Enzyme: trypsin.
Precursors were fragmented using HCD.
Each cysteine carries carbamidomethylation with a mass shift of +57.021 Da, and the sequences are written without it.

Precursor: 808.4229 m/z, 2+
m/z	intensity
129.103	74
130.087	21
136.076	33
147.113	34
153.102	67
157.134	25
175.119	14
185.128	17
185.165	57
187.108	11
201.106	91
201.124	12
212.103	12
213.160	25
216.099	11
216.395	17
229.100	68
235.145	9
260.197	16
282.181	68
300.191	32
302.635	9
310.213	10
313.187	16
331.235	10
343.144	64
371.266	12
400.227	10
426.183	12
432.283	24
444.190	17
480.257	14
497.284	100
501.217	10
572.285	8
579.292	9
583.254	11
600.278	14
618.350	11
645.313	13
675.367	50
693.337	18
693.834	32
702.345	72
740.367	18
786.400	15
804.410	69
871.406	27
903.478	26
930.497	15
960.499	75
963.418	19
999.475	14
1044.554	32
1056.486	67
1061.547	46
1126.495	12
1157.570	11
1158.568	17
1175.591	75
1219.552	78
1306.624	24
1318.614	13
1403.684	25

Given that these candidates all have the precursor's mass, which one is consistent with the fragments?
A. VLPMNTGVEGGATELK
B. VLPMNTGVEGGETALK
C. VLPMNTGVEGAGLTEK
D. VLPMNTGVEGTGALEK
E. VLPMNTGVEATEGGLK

B
Count the b and y ions that match: 14 for A, 16 for B, 13 for C, 13 for D and 13 for E.

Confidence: confident, 99%
Peak labels:
147.113,y1
260.197,y2
331.235,y3
432.283,y4
618.350,y6
675.367,y7
804.410,y8
903.478,y9
960.499,y10
1061.547,y11
1175.591,y12
1306.624,y13
1403.684,y14
702.345,y14²⁺
213.160,b2
310.213,b3
129.103,y1-H2O
130.087,y1-NH3
786.400,y8-H2O
1157.570,y12-H2O
1158.568,y12-NH3
579.292,y12-H2O²⁺
693.337,y14-H2O²⁺
693.834,y14-NH3²⁺
185.165,a2
157.134,internal AL-CO
185.128,internal AL
201.106,internal PM-CO
216.099,internal NT
229.100,internal PM
343.144,internal PMN
444.190,internal PMNT
501.217,internal PMNTG
600.278,internal PMNTGV
Further peaks fit a co-eluting peptide: VSLVYGQMNEPPGAR (2+), giving y1 175.119, b2 187.108, b3 300.191, y5 497.284, y7 740.367, y8 871.406, y10 1056.486, y11 1219.552, y12 1318.614